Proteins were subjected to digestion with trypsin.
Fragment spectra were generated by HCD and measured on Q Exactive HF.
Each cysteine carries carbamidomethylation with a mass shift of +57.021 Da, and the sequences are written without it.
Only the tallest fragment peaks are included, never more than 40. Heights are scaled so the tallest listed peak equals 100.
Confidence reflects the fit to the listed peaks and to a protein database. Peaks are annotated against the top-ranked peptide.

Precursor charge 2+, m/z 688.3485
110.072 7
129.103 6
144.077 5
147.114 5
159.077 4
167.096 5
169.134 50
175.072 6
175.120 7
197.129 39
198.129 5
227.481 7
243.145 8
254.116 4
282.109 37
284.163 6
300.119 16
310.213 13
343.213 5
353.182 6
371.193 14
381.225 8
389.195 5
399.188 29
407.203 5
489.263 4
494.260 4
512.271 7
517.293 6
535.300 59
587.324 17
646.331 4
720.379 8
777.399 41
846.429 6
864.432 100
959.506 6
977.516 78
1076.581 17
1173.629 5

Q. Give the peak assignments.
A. 147.114 -> y(1); 381.225 -> y(3); 535.300 -> y(5); 720.379 -> y(7); 777.399 -> y(8); 864.432 -> y(9); 977.516 -> y(10); 489.263 -> y(10)²⁺; 1076.581 -> y(11); 1173.629 -> y(12); 587.324 -> y(12)²⁺; 300.119 -> b(3); 399.188 -> b(4); 512.271 -> b(5); 129.103 -> y(1)-H2O; 646.331 -> y(6)-NH3; 846.429 -> y(9)-H2O; 959.506 -> y(10)-H2O; 282.109 -> b(3)-H2O; 494.260 -> b(5)-H2O; 175.072 -> a(2); 371.193 -> a(4); 169.134 -> int. PV-CO; 197.129 -> int. PV; 284.163 -> int. SPV; 310.213 -> int. PVL; 389.195 -> int. PGPH; 110.072 -> imm H

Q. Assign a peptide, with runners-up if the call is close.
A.
#1 DSPVLSGGQPGPHK, probability 0.99

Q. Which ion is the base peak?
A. m/z 864.432: y(9), the last 9 residues (SGGQPGPHK), charge 1+.

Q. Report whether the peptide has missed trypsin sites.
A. No site was missed.